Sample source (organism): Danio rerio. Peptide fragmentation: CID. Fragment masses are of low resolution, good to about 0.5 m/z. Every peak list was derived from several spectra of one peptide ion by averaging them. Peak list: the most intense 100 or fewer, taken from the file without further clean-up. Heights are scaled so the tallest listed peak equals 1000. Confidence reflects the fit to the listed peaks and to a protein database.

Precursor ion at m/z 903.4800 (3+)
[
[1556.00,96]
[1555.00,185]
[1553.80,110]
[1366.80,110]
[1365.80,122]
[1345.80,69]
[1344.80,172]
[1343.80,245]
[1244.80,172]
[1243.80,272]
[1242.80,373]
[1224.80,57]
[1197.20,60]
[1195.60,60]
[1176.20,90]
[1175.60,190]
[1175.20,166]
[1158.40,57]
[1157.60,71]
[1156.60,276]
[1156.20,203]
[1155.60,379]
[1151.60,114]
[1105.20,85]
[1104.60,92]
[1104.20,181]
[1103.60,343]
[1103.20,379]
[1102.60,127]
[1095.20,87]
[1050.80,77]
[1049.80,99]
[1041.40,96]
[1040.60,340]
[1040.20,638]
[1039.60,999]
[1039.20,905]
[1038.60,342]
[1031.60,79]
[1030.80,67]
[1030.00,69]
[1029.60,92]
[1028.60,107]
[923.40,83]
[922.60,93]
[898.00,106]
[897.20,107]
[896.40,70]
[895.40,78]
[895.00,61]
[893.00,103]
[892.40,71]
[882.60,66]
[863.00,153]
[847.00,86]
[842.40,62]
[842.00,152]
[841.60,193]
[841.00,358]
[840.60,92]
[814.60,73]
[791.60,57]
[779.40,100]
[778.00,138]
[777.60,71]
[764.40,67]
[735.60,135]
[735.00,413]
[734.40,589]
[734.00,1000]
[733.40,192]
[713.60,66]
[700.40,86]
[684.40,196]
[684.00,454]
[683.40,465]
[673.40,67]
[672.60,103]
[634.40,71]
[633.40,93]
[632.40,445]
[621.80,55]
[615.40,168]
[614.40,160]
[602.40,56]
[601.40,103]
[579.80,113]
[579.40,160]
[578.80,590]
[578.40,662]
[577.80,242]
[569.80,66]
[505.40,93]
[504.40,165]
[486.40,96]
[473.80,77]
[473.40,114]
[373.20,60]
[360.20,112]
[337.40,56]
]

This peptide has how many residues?
25 amino acid residues.

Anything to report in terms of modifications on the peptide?
No reportable modification.

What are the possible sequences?
TAFAIQPGLETITPIPDENVQIGQR
Assignment confidence: 99%

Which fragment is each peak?
360.20 [y_3] | 373.20 [b_4-H2O] | 473.40 [y_4] | 486.40 [b_5-H2O] | 504.40 [b_5] | 578.40 [y_10++] | 601.40 [y_5] | 614.40 [b_6-H2O] | 615.40 [b_6-NH3] | 621.80 [b_12++] | 632.40 [b_6] | 633.40 [b_6 iso1] | 672.60 [b_13++] | 683.40 [y_12++] | 700.40 [y_6] | 734.00 [y_13++] | 777.60 [b_15++] | 814.60 [y_7] | 841.00 [y_15++] | 882.60 [b_9-NH3] | 1028.60 [b_10] | 1039.20 [y_19++] | 1103.20 [y_20++] | 1155.60 [y_10] | 1175.60 [b_22++] | 1224.80 [b_12-H2O] | 1242.80 [b_12] | 1243.80 [b_12 iso1] | 1343.80 [b_13] | 1344.80 [b_13 iso1] | 1365.80 [y_12] | 1366.80 [y_12 iso1] | 1553.80 [b_15]

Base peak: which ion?
The peak at m/z 734.00 is y_13++: the last 13 residues (TPIPDENVQIGQR), charge 2+.

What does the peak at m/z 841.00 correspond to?
At m/z 841.00 the ion is y_15++, which denotes the last 15 residues (TITPIPDENVQIGQR), charge 2+.

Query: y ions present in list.
y3, y4, y5, y6, y7, y10, y12, y13, y15, y19 and y20.

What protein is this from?
Hatching enzyme 1.2 (he1.2, Q1LW01), residues 222 to 246.